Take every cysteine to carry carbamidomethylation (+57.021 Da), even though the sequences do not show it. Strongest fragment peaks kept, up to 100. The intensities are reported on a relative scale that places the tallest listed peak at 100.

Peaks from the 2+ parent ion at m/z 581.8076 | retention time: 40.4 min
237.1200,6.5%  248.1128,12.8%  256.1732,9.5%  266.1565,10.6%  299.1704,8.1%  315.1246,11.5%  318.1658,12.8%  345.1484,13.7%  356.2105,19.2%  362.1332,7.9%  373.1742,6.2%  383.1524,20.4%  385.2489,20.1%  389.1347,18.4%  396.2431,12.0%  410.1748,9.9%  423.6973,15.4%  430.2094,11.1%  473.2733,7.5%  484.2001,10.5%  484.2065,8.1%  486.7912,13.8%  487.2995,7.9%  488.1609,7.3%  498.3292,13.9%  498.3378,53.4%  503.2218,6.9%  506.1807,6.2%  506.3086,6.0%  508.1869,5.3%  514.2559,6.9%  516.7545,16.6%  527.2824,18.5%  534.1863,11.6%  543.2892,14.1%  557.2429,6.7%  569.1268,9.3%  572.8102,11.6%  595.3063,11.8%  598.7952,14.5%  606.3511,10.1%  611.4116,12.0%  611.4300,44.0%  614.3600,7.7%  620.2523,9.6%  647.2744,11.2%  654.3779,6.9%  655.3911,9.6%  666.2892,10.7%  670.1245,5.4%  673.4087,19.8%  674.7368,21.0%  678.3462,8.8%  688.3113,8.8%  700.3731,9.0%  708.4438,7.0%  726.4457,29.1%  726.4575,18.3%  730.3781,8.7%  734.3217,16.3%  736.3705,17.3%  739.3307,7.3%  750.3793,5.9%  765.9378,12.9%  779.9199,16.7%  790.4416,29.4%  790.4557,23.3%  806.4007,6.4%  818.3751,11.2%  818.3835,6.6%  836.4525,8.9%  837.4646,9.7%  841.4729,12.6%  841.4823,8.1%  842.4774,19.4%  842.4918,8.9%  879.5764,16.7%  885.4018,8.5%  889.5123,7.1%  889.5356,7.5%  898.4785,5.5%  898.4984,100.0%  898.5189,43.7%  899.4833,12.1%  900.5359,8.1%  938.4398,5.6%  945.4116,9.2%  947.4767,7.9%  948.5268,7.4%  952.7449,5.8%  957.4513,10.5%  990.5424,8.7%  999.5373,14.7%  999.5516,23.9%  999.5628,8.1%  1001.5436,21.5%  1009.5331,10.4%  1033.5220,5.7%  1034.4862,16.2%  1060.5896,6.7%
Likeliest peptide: YTGDDIILPR [very high]
Bond coverage: 7 of 9
Organism: Candidatus Lokiarchaeum
Order not fixed by the main ion series: L8-R10
Annotation:
ion	m/z
y3 +LPR	385.2489
y4 +I	498.3378
y5 +I	611.4300
y6 +D	726.4457
y7 +D	841.4823
y8 +G	898.4984
y9 +T	999.5516
y6-18	708.4438
b5-18	534.1863
b6-18	647.2744
a2	237.1200
parent-18^2+	572.8102

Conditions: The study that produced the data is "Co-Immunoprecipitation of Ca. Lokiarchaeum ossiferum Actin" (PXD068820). The sample originates from Candidatus Lokiarchaeum ossiferum. Experimental condition: material: formaldehyde-crosslinked cell lysate; treatment: anti-Lokiactin antibody pull-down; extract: immunoprecipitation, on-bead digest. The digestion used trypsin. Mass spectrometer: timsTOF HT.